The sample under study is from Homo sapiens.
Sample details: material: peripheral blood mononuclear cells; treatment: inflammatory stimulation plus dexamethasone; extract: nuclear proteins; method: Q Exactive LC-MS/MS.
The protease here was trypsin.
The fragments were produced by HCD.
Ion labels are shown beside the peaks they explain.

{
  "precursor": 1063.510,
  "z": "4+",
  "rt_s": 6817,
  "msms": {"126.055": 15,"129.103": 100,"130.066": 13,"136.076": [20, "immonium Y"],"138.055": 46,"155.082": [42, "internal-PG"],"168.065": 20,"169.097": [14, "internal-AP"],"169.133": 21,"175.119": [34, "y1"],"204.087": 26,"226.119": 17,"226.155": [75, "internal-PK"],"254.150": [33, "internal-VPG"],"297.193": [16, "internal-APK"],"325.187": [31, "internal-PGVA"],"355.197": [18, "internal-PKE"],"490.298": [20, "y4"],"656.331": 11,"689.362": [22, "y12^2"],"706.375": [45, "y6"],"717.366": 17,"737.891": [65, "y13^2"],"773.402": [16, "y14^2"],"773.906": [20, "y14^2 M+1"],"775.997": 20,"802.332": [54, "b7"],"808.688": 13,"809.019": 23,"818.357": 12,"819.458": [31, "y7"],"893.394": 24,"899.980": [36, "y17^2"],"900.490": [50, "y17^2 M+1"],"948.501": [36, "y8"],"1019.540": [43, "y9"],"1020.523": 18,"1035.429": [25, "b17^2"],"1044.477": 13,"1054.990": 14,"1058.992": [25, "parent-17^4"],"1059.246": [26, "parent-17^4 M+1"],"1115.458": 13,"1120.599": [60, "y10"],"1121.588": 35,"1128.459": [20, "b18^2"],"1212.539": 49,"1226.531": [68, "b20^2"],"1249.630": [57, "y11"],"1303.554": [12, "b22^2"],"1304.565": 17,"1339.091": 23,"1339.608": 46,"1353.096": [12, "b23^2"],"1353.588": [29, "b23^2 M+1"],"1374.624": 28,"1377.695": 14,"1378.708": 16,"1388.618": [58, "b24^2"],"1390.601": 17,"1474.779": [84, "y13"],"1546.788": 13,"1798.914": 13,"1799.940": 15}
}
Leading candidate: SGEERQDYSEEC[Carbamidomethyl]GRKEEWPVPGVAPKETAELSETLTR with an M+1 precursor (probable, 90%)
Modifications: carbamidomethylation on C12; Explained intensity: 62%; Bond coverage: 16 of 36; Source protein: Phostensin (PPP1R18, Q6NYC8); Organism: Homo sapiens; Observed mass: 4250.011 Da (M+1 peak); Order not shown by the fragments: S1-D7, Y8-E17, P19-V20, P21-G22, S32-E33, T34-T36